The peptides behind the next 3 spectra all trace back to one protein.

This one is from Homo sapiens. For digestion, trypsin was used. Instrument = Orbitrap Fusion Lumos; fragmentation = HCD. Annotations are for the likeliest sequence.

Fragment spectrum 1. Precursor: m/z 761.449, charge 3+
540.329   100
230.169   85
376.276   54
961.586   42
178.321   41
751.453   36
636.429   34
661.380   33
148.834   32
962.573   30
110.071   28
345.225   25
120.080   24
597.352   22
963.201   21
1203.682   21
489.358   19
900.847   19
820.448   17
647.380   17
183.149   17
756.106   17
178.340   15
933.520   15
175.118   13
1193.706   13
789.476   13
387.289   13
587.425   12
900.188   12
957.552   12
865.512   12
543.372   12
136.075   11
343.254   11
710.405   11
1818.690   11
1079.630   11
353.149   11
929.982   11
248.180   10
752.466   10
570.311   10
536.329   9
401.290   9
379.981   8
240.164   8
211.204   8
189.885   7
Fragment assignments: 376.276 -> y1 | 489.358 -> y2 | 636.429 -> y3 | 751.453 -> y4 | 961.586 -> y6 | 1203.682 -> y8 | 587.425 -> b1 | 401.290 -> b3^2 | 1079.630 -> b5 | 540.329 -> b5^2 | 1193.706 -> b6 | 597.352 -> b6^2 | 661.380 -> b7^2 | 536.329 -> y7-18^2 | 120.080 -> imm(F) | 136.075 -> imm(Y) | 230.169 -> cleaved tag
Suggested sequence: [TMT6plex]-K[TMT6plex]TLYN[Deamidated]NQPIDFLK[TMT6plex], good

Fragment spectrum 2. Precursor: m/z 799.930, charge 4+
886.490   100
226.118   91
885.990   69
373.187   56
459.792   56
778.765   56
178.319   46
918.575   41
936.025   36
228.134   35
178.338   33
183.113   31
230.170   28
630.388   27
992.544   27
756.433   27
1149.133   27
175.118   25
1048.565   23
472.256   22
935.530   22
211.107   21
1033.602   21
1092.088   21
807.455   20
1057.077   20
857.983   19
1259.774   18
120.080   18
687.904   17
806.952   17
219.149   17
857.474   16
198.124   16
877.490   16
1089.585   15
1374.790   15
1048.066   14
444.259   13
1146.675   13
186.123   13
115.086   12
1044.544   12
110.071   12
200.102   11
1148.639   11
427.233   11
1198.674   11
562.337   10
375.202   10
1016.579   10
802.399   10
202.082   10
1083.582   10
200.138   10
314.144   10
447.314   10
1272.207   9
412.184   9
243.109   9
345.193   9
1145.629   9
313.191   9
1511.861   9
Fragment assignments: 175.118 -> y1 | 918.575 -> y5 | 459.792 -> y5^2 | 1033.602 -> y6 | 1146.675 -> y7 | 1259.774 -> y8 | 630.388 -> y8^2 | 1374.790 -> y9 | 687.904 -> y9^2 | 1511.861 -> y10 | 756.433 -> y10^2 | 806.952 -> y11^2 | 857.474 -> y12^2 | 885.990 -> y13^2 | 935.530 -> y14^2 | 992.544 -> y15^2 | 1092.088 -> y17^2 | 1148.639 -> y18^2 | 228.134 -> b2 | 1016.579 -> y6-17 | 877.490 -> y13-17^2 | 1048.066 -> y16-17^2 | 1083.582 -> y17-17^2 | 211.107 -> b2-17 | 412.184 -> b4-18 | 200.138 -> a2 | 198.124 -> internal-PQ-28 | 200.102 -> internal-AQ | 202.082 -> internal-NS | 226.118 -> internal-PQ | 243.109 -> internal-QN | 314.144 -> internal-AQN | 373.187 -> internal-PQF | 375.202 -> internal-QFV | 427.233 -> internal-LAQN | 472.256 -> internal-PQFV | 110.071 -> imm(H) | 120.080 -> imm(F) | 230.170 -> cleaved tag | 807.455 -> y11^2 isotope | 857.983 -> y12^2 isotope | 886.490 -> y13^2 isotope | 936.025 -> y14^2 isotope | 1048.565 -> y16-17^2 isotope | 1149.133 -> y18^2 isotope
Suggested sequence: LNSDPQFVLAQNVGTTHDLLDIC[Carbamidomethyl]LK[TMT6plex]R, firm

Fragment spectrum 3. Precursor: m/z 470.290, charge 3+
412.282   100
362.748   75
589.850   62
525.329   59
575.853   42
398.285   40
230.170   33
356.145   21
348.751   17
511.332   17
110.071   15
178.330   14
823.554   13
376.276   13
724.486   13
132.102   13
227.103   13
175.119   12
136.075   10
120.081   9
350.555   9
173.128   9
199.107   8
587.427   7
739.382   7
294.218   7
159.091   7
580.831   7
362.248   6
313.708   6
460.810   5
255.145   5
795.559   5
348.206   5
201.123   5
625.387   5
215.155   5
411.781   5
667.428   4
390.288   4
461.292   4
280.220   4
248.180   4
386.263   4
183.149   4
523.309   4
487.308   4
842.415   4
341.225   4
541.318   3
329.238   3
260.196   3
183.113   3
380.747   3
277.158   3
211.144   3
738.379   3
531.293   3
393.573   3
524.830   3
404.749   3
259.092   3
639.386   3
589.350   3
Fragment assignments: 132.102 -> y1 | 587.427 -> b1 | 294.218 -> b1^2 | 724.486 -> b2 | 362.748 -> b2^2 | 823.554 -> b3 | 412.282 -> b3^2 | 460.810 -> b4^2 | 525.329 -> b5^2 | 589.850 -> b6^2 | 639.386 -> b7^2 | 795.559 -> a3 | 199.107 -> internal-PE-28 | 227.103 -> internal-PE | 259.092 -> internal-EE | 356.145 -> internal-PEE | 110.071 -> imm(H) | 230.170 -> cleaved tag
Suggested sequence: [TMT6plex]-K[TMT6plex]HVPEEVL, firm

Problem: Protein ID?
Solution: Bleomycin hydrolase (BLMH, Q13867).

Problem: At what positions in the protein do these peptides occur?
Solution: LNSDPQFVLAQNVGTTHDLLDICLKR (18-43), KTLYNNQPIDFLK (297-309), KHVPEEVL (427-434).

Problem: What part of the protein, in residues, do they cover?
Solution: 10% coverage, from 47 of 455 residues.